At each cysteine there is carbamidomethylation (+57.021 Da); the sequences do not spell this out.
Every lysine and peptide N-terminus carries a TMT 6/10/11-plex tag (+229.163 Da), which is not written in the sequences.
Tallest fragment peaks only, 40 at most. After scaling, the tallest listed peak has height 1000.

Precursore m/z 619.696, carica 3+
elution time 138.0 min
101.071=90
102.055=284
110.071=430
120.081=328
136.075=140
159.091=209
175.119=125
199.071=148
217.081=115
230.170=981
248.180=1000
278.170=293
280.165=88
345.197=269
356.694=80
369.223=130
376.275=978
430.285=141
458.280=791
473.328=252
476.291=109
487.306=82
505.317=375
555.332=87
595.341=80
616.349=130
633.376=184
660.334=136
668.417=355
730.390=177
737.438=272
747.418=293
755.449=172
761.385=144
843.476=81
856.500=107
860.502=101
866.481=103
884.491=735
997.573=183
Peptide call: DIPISELLNQEK, very high
Chemical formula: C77[13C]8H143N17[15N]2O26
Share of listed intensity explained: 67%
Bonds covered: 11 of 11
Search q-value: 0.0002
Taxon: Mus musculus
Neutral mass: 1856.066 Da
Marked peaks: y(1) (376.275); y(2) (505.317); y(3) (633.376); y(4) (747.418); y(5) (860.502); b(1) (345.197); b(2) (458.280); b(3) (555.332); b(4) (668.417); b(5) (755.449); b(6) (884.491); b(7) (997.573); y(2)-H2O (487.306); y(3)-NH3 (616.349); y(4)-NH3 (730.390); y(5)-NH3 (843.476); b(5)-H2O (737.438); b(6)-H2O (866.481); a(2) (430.285); a(6) (856.500); int SE-H2O (199.071); int SE (217.081); immonium Q (101.071); immonium E (102.055); intact tag (230.170)

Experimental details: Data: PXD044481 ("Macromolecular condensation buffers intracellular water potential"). The biological material was derived from Mus musculus. Digest: trypsin. Instrument = Q Exactive; fragmentation = HCD.